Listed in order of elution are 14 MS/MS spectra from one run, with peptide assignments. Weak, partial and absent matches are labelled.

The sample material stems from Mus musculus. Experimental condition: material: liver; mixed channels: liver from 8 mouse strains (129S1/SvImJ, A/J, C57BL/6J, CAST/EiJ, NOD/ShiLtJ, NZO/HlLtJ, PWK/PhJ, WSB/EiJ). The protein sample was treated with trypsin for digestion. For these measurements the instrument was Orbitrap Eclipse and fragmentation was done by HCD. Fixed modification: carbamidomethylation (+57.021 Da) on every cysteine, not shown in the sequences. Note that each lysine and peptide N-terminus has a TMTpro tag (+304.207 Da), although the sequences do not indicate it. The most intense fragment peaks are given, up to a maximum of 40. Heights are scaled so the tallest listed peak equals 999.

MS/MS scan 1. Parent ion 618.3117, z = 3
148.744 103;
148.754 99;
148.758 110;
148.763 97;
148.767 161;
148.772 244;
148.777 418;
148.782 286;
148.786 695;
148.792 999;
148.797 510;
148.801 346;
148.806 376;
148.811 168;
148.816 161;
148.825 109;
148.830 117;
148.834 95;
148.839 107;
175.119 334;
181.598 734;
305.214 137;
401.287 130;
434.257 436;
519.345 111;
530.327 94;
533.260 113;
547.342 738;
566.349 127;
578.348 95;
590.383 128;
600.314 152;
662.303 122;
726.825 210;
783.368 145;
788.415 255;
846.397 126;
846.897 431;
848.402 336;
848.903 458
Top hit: SSGREEDEEELLR [85%]
Mods: only the fixed ones; Matched intensity: 15%
Assignments:
mz,ion
175.119,y_1
305.214,tag ion
401.287,y_3
530.327,y_4
533.260,b_7 2+
662.303,b_9 2+
726.825,b_10 2+
783.368,b_11 2+
788.415,y_6

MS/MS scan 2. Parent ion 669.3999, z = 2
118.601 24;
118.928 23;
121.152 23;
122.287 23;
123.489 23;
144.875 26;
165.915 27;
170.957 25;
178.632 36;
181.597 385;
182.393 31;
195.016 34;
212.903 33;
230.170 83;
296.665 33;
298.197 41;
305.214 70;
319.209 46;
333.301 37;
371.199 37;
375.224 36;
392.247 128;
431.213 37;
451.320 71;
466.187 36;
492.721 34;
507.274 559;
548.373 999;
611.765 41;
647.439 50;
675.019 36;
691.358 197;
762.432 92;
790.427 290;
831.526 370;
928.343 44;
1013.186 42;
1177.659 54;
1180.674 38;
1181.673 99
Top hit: SDPSVPK [80%]
Assignments:
mz,ion
305.214,tag ion
392.247,b_1
451.320,y_1
507.274,b_2
548.373,y_2
647.439,y_3
691.358,b_4
762.432,a_5
790.427,b_5
831.526,y_5

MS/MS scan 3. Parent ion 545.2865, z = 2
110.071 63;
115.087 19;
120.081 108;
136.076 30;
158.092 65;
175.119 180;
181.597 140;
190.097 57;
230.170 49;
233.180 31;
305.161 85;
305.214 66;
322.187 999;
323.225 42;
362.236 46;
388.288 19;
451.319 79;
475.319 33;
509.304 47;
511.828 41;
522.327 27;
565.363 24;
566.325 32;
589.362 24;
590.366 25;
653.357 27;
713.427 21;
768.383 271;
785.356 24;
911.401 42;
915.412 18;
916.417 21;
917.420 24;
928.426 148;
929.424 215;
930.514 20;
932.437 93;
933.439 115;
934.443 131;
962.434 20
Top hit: GFGSDFR [90%]
Mods: only the fixed ones; Matched intensity: 55%
Assignments:
mz,ion
120.081,imm F
158.092,y_1-NH3
175.119,y_1
305.161,y_2-NH3
305.214,tag ion
322.187,y_2
362.236,b_1
509.304,b_2
566.325,b_3
653.357,b_4
768.383,b_5

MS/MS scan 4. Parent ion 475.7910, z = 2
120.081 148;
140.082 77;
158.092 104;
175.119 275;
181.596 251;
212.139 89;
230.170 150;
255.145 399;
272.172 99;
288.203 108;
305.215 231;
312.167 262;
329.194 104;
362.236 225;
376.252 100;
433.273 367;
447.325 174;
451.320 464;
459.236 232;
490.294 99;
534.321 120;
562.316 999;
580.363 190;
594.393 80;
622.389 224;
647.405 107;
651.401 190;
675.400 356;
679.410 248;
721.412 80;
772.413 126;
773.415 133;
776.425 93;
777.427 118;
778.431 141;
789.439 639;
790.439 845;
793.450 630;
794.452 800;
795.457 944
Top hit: no confident match

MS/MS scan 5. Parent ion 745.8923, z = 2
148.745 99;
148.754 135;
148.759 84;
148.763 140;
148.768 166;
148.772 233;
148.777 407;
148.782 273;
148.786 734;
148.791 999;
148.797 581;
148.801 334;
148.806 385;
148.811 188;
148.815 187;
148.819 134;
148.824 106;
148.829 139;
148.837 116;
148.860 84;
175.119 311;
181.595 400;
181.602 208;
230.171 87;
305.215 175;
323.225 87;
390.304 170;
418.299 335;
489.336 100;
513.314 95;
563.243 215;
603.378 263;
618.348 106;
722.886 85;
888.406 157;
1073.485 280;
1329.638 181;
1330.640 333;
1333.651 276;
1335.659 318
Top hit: no reliable match

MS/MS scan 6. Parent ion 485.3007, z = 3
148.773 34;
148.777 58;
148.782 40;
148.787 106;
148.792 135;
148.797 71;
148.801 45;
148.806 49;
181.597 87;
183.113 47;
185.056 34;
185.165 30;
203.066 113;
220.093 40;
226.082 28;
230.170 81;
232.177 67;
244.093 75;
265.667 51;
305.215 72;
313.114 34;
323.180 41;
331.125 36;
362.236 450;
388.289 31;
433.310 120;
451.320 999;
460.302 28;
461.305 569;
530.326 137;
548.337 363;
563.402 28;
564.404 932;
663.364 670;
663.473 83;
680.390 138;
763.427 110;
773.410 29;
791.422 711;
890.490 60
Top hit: GVSDQVLK [99%]
Mods: only the fixed ones; Matched intensity: 82%
Assignments:
mz,ion
185.056,internal-SD-H2O
203.066,internal-SD
244.093,internal-DQ
305.215,tag ion
313.114,internal-SDQ-H2O
331.125,internal-SDQ
362.236,b_1
433.310,a_2
451.320,y_1
461.305,b_2
530.326,b_3-H2O
548.337,b_3
564.404,y_2
663.364,b_4
663.473,y_3
763.427,a_5
773.410,b_5-H2O
791.422,b_5
890.490,b_6

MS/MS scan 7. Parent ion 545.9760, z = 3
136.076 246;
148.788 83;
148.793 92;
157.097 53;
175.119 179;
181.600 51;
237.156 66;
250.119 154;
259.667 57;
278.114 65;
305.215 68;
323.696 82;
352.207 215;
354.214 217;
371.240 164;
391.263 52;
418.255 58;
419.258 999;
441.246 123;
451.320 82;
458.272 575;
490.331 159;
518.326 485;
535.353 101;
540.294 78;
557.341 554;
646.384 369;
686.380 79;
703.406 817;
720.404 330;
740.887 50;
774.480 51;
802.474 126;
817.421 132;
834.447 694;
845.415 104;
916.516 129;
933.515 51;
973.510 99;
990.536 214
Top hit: NVQGVNYVSPVR [99%]
Mods: only the fixed ones; Matched intensity: 87%
Assignments:
mz,ion
136.076,imm Y
157.097,internal-GV
175.119,y_1
250.119,internal-NY-CO
278.114,internal-NY
305.215,tag ion
354.214,y_3-NH3
371.240,y_3
391.263,a_1
419.258,b_1
441.246,y_4-NH3
458.272,y_4
490.331,a_2
518.326,b_2
557.341,y_5
646.384,b_3
686.380,b_4-NH3
703.406,b_4
720.404,y_6
774.480,a_5
802.474,b_5
817.421,y_7-NH3
834.447,y_7
916.516,b_6
933.515,y_8
973.510,y_9-NH3
990.536,y_9

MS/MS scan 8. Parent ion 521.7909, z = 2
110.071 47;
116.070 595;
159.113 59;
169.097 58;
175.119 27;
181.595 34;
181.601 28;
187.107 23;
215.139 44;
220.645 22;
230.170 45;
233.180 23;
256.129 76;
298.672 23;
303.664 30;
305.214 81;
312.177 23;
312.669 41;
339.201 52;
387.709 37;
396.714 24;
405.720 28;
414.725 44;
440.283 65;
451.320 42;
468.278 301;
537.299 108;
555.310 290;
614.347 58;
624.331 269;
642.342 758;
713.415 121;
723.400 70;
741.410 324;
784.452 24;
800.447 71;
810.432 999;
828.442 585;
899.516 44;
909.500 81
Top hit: YSSVSVP [99%]
Mods: only the fixed ones; Matched intensity: 87%
Assignments:
mz,ion
116.070,y_1
159.113,internal-SV-CO
169.097,internal-SV-H2O
187.107,internal-SV
215.139,y_2
305.214,tag ion
440.283,a_1
468.278,b_1
537.299,b_2-H2O
555.310,b_2
614.347,a_3
624.331,b_3-H2O
642.342,b_3
713.415,a_4
723.400,b_4-H2O
741.410,b_4
800.447,a_5
810.432,b_5-H2O
828.442,b_5
909.500,b_6-H2O

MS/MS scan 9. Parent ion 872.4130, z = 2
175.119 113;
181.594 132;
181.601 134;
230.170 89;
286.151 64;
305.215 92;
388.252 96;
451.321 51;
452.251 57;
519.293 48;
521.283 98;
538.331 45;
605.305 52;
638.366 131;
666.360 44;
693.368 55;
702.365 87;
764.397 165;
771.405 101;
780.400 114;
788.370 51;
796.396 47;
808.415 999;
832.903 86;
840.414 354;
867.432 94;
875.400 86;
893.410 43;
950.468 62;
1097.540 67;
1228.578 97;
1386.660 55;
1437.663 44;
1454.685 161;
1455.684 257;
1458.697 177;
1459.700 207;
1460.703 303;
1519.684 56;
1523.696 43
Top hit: M(ox)M(ox)FMSSATAFQR [50%] or M(ox)MFM(ox)SSATAFQR [40%]
Assignments (first sequence):
mz,ion
175.119,y_1
286.151,y_2-NH3
305.215,tag ion
452.251,b_1
521.283,y_4
605.305,y_5-NH3
693.368,y_6
780.400,y_7
840.414,p-CH4SO 2+
867.432,y_8
1228.578,y_11-CH4SO

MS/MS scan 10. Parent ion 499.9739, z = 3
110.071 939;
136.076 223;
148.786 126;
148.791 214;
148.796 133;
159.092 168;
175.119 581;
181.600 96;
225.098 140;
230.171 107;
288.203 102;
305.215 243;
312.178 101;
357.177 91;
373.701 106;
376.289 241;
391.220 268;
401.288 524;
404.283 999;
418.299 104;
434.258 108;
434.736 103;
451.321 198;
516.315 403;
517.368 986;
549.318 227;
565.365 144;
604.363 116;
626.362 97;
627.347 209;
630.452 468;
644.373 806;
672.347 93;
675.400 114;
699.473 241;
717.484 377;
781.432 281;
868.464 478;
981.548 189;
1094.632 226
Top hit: VLLSHQDLLR [99%]
Mods: only the fixed ones; Matched intensity: 81%
Assignments:
mz,ion
110.071,imm H
175.119,y_1
225.098,internal-SH
288.203,y_2
305.215,tag ion
357.177,internal-QDL
376.289,a_1
391.220,y_6 2+
401.288,y_3
404.283,b_1
434.736,y_7 2+
516.315,y_4
517.368,b_2
549.318,b_7 2+
626.362,y_5-H2O
627.347,y_5-NH3
630.452,b_3
644.373,y_5
699.473,b_4-H2O
717.484,b_4
781.432,y_6
868.464,y_7
981.548,y_8
1094.632,y_9

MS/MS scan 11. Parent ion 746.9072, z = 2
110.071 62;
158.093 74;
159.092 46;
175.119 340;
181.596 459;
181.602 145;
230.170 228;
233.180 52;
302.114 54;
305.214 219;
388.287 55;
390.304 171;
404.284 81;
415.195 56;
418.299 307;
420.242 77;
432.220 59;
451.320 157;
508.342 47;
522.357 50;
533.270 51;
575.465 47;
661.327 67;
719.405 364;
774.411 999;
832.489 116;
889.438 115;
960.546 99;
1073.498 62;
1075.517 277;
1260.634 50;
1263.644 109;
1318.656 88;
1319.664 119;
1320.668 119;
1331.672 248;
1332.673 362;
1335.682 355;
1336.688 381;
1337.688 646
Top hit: IWDLQTGAER [98%]
Mods: only the fixed ones; Matched intensity: 46%
Assignments:
mz,ion
158.093,y_1-NH3
159.092,imm W
175.119,y_1
302.114,internal-WD
305.214,tag ion
390.304,a_1
415.195,y_4-NH3
418.299,b_1
432.220,y_4
533.270,y_5
661.327,y_6
719.405,b_3
774.411,y_7
832.489,b_4
889.438,y_8
960.546,b_5
1075.517,y_9

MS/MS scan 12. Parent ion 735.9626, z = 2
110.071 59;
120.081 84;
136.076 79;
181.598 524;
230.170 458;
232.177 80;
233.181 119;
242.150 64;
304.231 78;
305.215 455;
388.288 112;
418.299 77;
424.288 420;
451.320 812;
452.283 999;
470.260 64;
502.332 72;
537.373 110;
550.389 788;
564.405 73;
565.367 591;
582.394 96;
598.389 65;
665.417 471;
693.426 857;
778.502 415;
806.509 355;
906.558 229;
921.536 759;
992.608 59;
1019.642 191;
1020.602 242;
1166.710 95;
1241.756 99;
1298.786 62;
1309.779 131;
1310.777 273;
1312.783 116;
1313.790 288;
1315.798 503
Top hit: FLQIDVK [98%]
Mods: only the fixed ones; Matched intensity: 70%
Assignments:
mz,ion
120.081,imm F
242.150,internal-LQ
305.215,tag ion
424.288,a_1
451.320,y_1
452.283,b_1
470.260,internal-LQID
537.373,a_2
550.389,y_2
565.367,b_2
665.417,y_3
693.426,b_3
778.502,y_4
806.509,b_4
906.558,y_5
921.536,b_5
992.608,a_6
1019.642,y_6
1020.602,b_6

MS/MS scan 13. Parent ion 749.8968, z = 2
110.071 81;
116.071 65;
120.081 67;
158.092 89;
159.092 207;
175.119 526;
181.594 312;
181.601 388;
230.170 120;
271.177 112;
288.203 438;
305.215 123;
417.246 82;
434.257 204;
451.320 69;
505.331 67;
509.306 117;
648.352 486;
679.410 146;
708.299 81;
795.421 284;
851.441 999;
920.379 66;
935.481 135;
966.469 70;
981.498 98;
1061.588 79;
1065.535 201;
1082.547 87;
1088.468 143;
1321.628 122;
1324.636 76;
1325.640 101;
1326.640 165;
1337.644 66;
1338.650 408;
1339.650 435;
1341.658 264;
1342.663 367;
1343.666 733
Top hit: EVDFWTELR [99%]
Mods: only the fixed ones; Matched intensity: 48%
Assignments:
mz,ion
120.081,imm F
158.092,y_1-NH3
159.092,imm W
175.119,y_1
271.177,y_2-NH3
288.203,y_2
305.215,tag ion
417.246,y_3
434.257,b_1
505.331,a_2
648.352,b_3
795.421,b_4
851.441,y_6
966.469,y_7
981.498,b_5
1065.535,y_8
1082.547,b_6

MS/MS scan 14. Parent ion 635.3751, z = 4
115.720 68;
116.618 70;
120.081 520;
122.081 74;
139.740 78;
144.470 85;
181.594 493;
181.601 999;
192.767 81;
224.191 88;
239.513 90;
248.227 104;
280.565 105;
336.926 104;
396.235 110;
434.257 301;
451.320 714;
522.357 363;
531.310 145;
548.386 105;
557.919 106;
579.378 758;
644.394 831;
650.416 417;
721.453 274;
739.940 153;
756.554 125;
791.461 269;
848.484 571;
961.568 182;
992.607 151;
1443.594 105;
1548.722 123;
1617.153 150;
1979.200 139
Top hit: EPLFGISTGNIITGLAAGAK [99%]
Mods: only the fixed ones; Matched intensity: 61%
Assignments:
mz,ion
120.081,imm F
434.257,b_1
451.320,y_1
522.357,y_2
531.310,b_2
579.378,y_3
644.394,b_3
650.416,y_4
721.453,y_5
791.461,b_4
848.484,b_5
961.568,b_6
992.607,y_8